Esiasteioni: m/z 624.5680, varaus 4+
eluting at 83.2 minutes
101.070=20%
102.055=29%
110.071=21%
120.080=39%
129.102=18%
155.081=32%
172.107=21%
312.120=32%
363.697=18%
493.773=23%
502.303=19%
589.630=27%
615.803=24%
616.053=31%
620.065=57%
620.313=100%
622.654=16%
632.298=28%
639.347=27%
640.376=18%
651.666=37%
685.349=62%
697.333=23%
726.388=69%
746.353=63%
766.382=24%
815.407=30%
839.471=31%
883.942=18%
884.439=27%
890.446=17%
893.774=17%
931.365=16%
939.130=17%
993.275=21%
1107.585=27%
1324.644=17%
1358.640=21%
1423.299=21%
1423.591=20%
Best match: QAELTSVHSQAELDFLSHNLQK
Certainty: 90%
Mods: none; Elemental formula: C108H171N31O37; Intensity explained: 68%; Species: Homo sapiens
Peak assignments:
502.303 → y4
726.388 → y6
363.697 → y6^2
839.471 → y7
493.773 → y8^2
815.407 → y14^2
883.942 → y15^2
589.630 → y15^3
622.654 → y16^3
651.666 → y17^3
685.349 → y18^3
129.102 → y1-18
312.120 → b3-17
632.298 → b12-18^2
746.353 → b14-18^2
101.070 → a1
172.107 → a2
620.065 → precursor-18^4
620.313 → precursor-17^4
102.055 → imm E
110.071 → imm H
120.080 → imm F
884.439 → y15^2 iso1

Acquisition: The sample analysed here came from Homo sapiens. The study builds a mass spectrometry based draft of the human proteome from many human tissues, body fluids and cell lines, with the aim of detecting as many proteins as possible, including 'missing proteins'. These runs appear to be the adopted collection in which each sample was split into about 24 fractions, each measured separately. The spectra were recorded with HCD fragmentation.